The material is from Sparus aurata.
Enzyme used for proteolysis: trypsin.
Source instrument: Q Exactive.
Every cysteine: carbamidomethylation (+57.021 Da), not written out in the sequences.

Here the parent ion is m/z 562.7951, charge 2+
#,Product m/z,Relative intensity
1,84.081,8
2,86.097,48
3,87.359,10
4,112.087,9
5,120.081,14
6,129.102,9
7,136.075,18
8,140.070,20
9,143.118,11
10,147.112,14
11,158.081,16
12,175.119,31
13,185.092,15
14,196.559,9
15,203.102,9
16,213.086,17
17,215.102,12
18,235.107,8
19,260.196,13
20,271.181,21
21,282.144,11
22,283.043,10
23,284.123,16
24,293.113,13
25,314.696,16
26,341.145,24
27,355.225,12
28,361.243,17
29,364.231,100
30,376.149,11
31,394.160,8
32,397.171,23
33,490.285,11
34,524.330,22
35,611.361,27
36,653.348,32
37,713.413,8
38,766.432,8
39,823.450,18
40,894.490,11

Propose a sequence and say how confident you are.
ETAGLYETLK, 99%

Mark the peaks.
84.081	immonium K-NH3
86.097	immonium L/I
129.102	y1-H2O
136.075	immonium Y
147.112	y1
203.102	a2
213.086	b2-H2O
260.196	y2
284.123	b3-H2O
341.145	b4-H2O
361.243	y3
376.149	int YET-H2O
394.160	int YET
490.285	y4
653.348	y5
766.432	y6
823.450	y7
894.490	y8

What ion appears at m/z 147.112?
m/z: 147.112 | Ion: y1 | Description: the last residue (K), charge 1+

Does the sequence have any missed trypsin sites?
None were missed.

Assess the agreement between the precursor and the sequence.
Referenced to the computed m/z of 562.7953, the error is -0.4 ppm.

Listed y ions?
y1, y2, y3, y4, y5, y6, y7 and y8.